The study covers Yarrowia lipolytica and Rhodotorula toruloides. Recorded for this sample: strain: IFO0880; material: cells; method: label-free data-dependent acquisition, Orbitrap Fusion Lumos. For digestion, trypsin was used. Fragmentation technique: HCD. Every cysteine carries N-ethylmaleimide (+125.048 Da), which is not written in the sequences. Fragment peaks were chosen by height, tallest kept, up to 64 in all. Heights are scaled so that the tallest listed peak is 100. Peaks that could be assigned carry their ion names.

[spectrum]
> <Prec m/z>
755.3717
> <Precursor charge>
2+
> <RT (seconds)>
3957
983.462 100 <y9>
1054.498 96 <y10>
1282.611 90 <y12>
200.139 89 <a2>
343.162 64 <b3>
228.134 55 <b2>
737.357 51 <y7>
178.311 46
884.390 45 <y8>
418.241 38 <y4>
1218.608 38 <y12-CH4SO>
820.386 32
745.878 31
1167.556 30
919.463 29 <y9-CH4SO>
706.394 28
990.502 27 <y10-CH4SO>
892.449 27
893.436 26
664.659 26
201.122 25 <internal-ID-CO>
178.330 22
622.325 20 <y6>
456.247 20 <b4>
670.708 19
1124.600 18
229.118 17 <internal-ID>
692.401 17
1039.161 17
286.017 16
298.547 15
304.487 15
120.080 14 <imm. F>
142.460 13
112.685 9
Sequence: NIDLAVM(ox)DGFGSVR - 99%
Mods: oxidation on M7
Calculated monoisotopic mass: 1508.7293 Da
Matched intensity: 67%
Backbone bonds with an ion: 8 of 13
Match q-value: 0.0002
Order not shown by the fragments: N1-I2, G9-F10, G11-R14